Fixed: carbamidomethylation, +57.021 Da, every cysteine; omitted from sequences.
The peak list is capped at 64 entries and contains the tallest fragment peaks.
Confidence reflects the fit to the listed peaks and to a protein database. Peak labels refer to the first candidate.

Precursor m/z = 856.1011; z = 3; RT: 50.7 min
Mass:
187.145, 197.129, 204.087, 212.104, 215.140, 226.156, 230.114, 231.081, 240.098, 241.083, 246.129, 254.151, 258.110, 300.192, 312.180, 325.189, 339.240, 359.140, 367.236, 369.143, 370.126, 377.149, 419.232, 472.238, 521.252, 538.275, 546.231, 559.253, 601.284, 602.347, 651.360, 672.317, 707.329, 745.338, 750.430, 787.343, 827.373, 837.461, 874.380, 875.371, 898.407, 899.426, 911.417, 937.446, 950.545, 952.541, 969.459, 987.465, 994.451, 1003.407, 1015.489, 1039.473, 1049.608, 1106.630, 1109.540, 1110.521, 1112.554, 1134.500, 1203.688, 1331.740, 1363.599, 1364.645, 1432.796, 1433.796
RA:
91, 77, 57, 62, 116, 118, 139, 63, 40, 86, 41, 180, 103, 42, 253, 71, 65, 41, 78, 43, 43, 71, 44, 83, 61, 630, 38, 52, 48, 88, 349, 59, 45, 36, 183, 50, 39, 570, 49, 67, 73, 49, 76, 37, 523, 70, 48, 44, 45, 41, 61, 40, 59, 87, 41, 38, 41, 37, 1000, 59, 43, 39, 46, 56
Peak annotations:
y2 312.180
y4 538.275
y5 651.360
y6 750.430
y7 837.461
y7 2+ 419.232
y8 950.545
y9 1049.608
y10 1106.630
y11 1203.688
y11 2+ 602.347
y12 1331.740
y13 1432.796
y20 2+ 1112.554
b2 215.140
b4 472.238
b5 601.284
b6 672.317
b7 787.343
b8 874.380
b9 987.465
b10 1134.500
b12 1363.599
y4-NH3 521.252
b2-H2O 197.129
b3-H2O 325.189
b9-H2O 969.459
a2 187.145
internal TQ-H2O 212.104
internal TQ 230.114
internal QE-H2O 240.098
internal PGV 254.151
internal QE 258.110
internal VIS 300.192
internal M[+15.9949]TQ-H2O 359.140
internal PGVI 367.236
internal M[+15.9949]TQ 377.149
y13 13C 1433.796
Match: LTQEEADSLM[+15.9949]TQPGVISVLPEHR [high]
PTMs: oxidation on M10 | Formula: C109H180N30O39S | Intensity explained: 80% | Cleavages seen: 19 of 22

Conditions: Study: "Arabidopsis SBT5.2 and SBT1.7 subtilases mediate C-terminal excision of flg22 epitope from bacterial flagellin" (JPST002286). Apoplastic fluid or o-chlorophenol-extracted culture medium proteins (or gel pieces) reduced with TCEP, alkylated, Lys-C/trypsin digested, C18 desalted; flagellin digests extracted without trypsin. Nano-LC C18, Q Exactive DDA, HCD top10. Recorded for this sample: organism: Arabidopsis thaliana; strain: Columbia; material: submerged culture medium; genotype: wild type; medium: B5 liquid medium with 1% sucrose; extract: Lys-C/trypsin digest. The protease here was trypsin. Setup: Q Exactive, HCD.